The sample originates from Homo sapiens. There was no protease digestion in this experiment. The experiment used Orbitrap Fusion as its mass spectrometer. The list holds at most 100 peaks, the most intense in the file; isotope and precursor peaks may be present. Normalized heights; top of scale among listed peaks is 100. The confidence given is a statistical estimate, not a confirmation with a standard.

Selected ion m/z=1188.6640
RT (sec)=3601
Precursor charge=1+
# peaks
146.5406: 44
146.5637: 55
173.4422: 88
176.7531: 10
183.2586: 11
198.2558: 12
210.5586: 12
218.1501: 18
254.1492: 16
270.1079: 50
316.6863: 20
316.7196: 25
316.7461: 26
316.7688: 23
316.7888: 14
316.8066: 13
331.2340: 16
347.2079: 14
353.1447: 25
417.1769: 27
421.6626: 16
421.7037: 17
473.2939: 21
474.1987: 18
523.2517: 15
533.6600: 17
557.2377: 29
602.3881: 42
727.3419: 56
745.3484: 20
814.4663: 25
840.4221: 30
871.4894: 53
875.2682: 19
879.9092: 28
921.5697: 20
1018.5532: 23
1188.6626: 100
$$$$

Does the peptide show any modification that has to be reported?
None to report.

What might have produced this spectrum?
AVFGPDGTLLAK (99%)

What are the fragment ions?
precursor+ (1188.6626); b8-H2O+ (727.3419); y9+ (871.4894); internal GPD (270.1079); y6+ (602.3881); b9-H2O+ (840.4221); internal FGPD (417.1769); y8+ (814.4663); y10+ (1018.5532); b8+ (745.3484); y2+ (218.1501); y3+ (331.2340)

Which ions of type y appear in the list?
y2, y3, y6, y8, y9 and y10.

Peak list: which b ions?
b8.